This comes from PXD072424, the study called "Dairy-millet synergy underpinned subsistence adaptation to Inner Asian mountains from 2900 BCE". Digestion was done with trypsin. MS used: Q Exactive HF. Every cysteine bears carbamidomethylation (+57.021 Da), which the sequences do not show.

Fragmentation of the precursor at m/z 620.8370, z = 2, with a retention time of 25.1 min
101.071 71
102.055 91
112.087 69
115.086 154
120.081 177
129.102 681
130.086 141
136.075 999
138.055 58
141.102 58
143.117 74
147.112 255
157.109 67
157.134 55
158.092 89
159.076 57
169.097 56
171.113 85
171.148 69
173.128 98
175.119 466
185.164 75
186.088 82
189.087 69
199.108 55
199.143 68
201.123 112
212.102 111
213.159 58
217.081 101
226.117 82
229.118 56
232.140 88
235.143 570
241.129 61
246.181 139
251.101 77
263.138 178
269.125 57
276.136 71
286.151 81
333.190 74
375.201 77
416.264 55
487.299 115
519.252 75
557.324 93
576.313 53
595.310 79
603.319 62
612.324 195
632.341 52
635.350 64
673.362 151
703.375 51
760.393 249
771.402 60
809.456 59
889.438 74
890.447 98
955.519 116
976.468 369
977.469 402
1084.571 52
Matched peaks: 101.071 imm(Q), 102.055 imm(E), 112.087 imm(R-NH3), 157.109 y1-H2O, 158.092 y1-NH3, 175.119 y1, 269.125 b2-NH3, 286.151 b2, 612.324 parent-NH3(2+), 809.456 b7, 955.519 y8, 1084.571 y9
Shortlist:
#1 REPLALEQER (high)
Calculated monoisotopic mass: 1239.6571 Da
Bonds covered: 4 of 9
Neutral mass: 1239.659 Da
Order not shown by the fragments: P3-E7, Q8-E9